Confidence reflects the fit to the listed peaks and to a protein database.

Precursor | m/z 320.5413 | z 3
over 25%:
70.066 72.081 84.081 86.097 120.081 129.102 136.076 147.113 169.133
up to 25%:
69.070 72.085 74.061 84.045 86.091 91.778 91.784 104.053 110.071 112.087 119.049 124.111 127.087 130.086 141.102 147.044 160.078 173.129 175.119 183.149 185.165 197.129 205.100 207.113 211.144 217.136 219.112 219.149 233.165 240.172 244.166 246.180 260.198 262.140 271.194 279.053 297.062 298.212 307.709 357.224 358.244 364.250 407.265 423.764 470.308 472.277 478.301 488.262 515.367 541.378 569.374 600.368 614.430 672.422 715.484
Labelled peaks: imm V = 72.08, y1++ = 74.06, imm K-NH3 = 84.08, imm L/I = 86.10, imm M = 104.05, imm R-NH3 = 112.09, y1-H2O+ = 129.10, y1-NH3+ = 130.09, y1+ = 147.11, a2+ = 217.14, y2+ = 246.18, internal TVR = 357.22, y6++ = 358.24, y7++ = 423.76, internal TVRI = 470.31, internal MTVR = 488.26, y4+ = 515.37, y5+ = 614.43, y6+ = 715.48
Sequences that fit:
1. LMTVRIVK [firm, 99%]
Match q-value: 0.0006
Precursor neutral mass: 958.602 Da

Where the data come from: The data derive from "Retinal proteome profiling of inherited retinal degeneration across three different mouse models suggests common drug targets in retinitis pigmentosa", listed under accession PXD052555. Sample from Mus musculus. Sample details: material: retina; genotype: wild type; health: healthy; time: postnatal day 38; setting: dark rearing to postnatal day 28, then cyclic light rearing for 9 days; sex: female. Protease for the digest: trypsin. MS/MS on Q Exactive, fragmentation by HCD.